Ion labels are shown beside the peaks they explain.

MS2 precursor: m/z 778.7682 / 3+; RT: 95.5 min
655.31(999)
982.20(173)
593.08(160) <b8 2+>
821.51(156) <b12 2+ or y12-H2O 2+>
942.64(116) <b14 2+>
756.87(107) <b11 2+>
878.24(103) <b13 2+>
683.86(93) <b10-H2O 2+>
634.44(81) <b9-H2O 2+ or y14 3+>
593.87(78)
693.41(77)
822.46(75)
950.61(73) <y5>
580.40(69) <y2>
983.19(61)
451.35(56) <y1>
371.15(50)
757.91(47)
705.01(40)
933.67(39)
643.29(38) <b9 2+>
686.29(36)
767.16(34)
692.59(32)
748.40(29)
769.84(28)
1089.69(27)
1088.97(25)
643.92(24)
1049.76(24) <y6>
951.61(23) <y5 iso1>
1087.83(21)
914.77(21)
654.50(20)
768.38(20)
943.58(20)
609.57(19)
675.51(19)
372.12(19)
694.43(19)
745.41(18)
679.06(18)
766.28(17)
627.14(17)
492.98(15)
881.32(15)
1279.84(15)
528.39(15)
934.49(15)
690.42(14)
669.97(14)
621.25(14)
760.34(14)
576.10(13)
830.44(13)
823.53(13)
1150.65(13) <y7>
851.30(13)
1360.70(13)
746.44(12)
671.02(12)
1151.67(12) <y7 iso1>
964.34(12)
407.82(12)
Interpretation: (+304.21)-ELQATHAETVQELEK(+304.21), confident, 99%
PTMs: a TMTpro tag on the N-terminus and a TMTpro tag on K15
Formula: C89[13C]14H170N22[15N]4O34
Precursor error: +4.4 ppm
Explained intensity: 32%
Bonds covered: 6 of 14
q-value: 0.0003
Source protein: Protein fantom (RPGRIP1L, Q68CZ1)
Residues: 497-511
Species: Homo sapiens
Measured neutral mass: 2333.283 Da
Order not shown by the fragments: E1-E8, E12-L13

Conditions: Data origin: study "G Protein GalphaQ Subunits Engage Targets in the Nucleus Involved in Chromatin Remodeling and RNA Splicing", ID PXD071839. Organism of origin: Homo sapiens. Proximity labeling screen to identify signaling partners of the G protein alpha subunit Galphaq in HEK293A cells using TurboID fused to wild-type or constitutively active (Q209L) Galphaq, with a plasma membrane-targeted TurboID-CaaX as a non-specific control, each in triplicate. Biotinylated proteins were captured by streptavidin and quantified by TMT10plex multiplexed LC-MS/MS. Sample conditions: strain: HEK293A; material: cells; extract: streptavidin pulldown of biotinylated proteins; multiplexed conditions: Galphaq(Q209L)-TurboID, Galphaq(wild type)-TurboID, TurboID-CaaX control. Proteolytic enzyme: trypsin. The measurements used Orbitrap Fusion as the mass spectrometer and CID for fragmentation. Fragment tolerance: 0.5 m/z.